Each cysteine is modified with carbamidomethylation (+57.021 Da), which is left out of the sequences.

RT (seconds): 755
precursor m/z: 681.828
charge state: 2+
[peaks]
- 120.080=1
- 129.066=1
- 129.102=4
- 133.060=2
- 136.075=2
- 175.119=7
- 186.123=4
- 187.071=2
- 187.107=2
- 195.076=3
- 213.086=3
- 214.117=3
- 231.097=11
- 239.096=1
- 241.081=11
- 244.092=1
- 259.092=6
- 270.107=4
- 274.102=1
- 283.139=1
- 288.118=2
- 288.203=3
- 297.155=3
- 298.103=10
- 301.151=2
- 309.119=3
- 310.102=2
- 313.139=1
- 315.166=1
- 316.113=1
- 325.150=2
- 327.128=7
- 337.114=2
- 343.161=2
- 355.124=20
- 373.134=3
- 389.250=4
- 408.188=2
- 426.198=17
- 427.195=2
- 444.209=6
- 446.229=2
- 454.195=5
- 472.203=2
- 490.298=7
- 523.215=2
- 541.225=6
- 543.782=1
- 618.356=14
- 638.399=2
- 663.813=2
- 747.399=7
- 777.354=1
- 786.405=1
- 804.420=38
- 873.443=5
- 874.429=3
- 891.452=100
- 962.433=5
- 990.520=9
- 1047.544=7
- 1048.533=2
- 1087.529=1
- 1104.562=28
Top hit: EEGGVSGEQTTLR [near certain, 99%]
Calculated mass: 1361.6423 Da; Bond coverage: 11 of 12; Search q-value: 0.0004; Organism: Stylophora pistillata; Observed mass: 1361.641 Da; Residues the ladder does not order: none
Fragment ions: [(175.119, "y1"), (288.203, "y2"), (389.250, "y3"), (490.298, "y4"), (618.356, "y5"), (747.399, "y6"), (804.420, "y7"), (891.452, "y8"), (446.229, "y8^2+"), (990.520, "y9"), (1047.544, "y10"), (1104.562, "y11"), (259.092, "b2"), (316.113, "b3"), (373.134, "b4"), (472.203, "b5"), (786.405, "y7-H2O"), (873.443, "y8-H2O"), (874.429, "y8-NH3"), (1087.529, "y11-NH3"), (543.782, "y11-H2O^2+"), (241.081, "b2-H2O"), (298.103, "b3-H2O"), (355.124, "b4-H2O"), (454.195, "b5-H2O"), (541.225, "b6-H2O"), (231.097, "a2"), (288.118, "a3"), (444.209, "a5"), (187.071, "internal EG"), (187.107, "internal VS"), (214.117, "internal GGV"), (244.092, "internal EGG"), (274.102, "internal SGE"), (301.151, "internal GGVS"), (343.161, "internal EGGV")]

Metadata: Digestion was done with trypsin. Fragmentation was carried out by HCD.